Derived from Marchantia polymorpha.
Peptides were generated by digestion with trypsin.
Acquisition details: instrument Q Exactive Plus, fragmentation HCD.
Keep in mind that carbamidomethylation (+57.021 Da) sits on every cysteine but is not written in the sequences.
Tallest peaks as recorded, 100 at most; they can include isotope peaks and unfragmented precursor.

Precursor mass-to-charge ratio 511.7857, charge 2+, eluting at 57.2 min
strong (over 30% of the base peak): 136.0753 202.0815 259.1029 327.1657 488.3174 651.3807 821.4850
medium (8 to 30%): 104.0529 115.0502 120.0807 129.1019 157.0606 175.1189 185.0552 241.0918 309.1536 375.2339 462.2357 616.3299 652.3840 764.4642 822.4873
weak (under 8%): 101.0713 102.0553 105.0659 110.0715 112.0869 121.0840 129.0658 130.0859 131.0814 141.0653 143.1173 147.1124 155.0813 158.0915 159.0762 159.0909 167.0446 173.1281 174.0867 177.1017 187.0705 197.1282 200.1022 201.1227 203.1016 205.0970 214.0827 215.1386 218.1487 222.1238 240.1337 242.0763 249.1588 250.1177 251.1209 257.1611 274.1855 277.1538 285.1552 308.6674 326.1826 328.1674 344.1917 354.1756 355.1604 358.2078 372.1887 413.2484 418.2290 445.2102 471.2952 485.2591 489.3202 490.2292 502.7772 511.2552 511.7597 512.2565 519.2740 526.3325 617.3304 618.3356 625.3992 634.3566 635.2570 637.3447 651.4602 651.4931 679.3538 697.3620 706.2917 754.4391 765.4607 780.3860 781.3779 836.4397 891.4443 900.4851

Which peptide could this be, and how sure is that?
SNGLYITVR
How sure: high, 99%

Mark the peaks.
112.0869,R-NH3 immonium
136.0753,Y immonium
158.0915,y1-NH3
173.1281,int(TV-CO)
174.0867,a2
175.1189,y1
185.0552,b2-NH3
197.1282,int(IT-H2O)
201.1227,int(TV)
202.0815,b2
215.1386,int(IT)
241.0918,b3-H2O
242.0763,b3-NH3
249.1588,int(LY-CO)
257.1611,y2-NH3
259.1029,b3
274.1855,y2
277.1538,int(LY)
285.1552,int(NGL)
344.1917,a4
354.1756,b4-H2O
355.1604,b4-NH3
358.2078,y3-NH3
372.1887,b4
375.2339,y3
471.2952,y4-NH3
488.3174,y4
489.3202,y4 M+1
502.7772,precursor-H2O^2
634.3566,y5-NH3
651.3807,y5
652.3840,y5 M+1
764.4642,y6
765.4607,y6 M+1
821.4850,y7
822.4873,y7 M+1

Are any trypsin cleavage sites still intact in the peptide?
No missed cleavages.

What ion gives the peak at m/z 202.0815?
m/z 202.0815 is b2: the first 2 residues (SN), charge 1+.